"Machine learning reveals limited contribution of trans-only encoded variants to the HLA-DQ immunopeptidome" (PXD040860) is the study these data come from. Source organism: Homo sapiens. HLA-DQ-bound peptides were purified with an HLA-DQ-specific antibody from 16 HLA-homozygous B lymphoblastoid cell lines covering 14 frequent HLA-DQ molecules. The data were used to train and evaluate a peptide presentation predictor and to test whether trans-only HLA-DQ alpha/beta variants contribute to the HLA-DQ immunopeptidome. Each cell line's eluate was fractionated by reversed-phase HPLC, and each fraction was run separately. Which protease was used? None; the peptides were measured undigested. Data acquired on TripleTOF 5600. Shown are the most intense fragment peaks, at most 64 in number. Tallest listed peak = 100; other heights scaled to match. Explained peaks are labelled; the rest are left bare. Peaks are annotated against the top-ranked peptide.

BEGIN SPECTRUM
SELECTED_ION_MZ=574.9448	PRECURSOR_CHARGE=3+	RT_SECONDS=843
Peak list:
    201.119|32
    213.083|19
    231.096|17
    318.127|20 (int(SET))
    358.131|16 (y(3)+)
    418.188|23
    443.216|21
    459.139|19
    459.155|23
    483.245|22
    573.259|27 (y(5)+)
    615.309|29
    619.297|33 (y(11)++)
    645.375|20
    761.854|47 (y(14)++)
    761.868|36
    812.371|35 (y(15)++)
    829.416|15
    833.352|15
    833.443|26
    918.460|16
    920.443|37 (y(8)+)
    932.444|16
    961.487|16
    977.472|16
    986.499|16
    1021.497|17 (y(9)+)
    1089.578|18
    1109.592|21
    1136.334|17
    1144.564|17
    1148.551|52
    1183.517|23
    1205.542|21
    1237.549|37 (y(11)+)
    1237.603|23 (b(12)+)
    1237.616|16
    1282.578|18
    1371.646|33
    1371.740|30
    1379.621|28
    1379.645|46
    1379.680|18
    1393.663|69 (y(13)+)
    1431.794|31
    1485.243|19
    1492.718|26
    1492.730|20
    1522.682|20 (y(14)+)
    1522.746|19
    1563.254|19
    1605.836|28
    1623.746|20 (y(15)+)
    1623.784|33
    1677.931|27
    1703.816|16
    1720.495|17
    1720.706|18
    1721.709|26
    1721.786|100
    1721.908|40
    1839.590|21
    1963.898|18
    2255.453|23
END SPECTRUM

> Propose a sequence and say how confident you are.
VTEGVSETSFLSKSDH
Reliability: 0.99
Not ruled out: nothing close